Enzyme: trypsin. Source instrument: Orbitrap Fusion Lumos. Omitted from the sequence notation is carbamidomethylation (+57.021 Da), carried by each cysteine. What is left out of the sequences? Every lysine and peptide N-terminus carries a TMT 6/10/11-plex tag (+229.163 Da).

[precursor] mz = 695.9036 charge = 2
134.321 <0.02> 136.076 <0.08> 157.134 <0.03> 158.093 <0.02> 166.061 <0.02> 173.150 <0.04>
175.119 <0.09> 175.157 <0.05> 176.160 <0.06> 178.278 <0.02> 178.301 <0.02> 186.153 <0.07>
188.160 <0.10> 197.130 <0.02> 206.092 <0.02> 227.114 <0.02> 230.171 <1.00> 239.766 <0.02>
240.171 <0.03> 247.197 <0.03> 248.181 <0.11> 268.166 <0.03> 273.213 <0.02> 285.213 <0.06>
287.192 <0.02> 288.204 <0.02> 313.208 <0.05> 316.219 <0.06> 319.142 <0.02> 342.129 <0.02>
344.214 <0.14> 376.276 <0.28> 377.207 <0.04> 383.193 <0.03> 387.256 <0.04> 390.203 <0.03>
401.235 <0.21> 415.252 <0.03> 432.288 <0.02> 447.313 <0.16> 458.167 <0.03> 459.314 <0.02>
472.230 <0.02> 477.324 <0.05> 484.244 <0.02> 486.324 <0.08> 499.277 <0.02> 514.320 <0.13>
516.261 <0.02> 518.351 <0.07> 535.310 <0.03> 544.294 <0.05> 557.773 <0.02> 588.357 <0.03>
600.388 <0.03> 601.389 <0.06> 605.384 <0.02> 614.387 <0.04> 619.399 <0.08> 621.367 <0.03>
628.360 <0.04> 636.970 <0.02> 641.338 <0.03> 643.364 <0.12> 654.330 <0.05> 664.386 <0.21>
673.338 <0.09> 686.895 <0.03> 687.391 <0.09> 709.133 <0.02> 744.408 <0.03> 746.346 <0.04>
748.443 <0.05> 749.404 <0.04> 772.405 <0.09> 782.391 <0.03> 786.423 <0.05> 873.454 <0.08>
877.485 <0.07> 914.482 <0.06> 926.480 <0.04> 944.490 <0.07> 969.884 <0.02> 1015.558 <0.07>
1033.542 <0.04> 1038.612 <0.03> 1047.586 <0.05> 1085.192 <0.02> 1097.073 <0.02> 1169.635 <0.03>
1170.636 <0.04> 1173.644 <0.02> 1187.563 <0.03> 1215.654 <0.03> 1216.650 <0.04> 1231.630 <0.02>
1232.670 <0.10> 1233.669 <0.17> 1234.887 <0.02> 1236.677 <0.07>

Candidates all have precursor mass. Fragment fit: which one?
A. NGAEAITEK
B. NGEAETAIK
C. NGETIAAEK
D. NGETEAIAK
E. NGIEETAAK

Option E: NGIEETAAK. The counts of b and y ions that match are 4 for A, 4 for B, 5 for C, 7 for D and 14 for E.

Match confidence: 0.99
What each peak is: intact tag = 230.171; a1 = 316.219; b1 = 344.214; y1 = 376.276; b2 = 401.235; y2 = 447.313; a3 = 486.324; b3 = 514.320; y3 = 518.351; y4-H2O = 601.389; y4 = 619.399; b4 = 643.364; parent-H2O 2+ = 686.895; parent-NH3 2+ = 687.391; a5 = 744.408; y5 = 748.443; b5 = 772.405; b6 = 873.454; y6 = 877.485; b7-H2O = 926.480; b7 = 944.490; y8 = 1047.586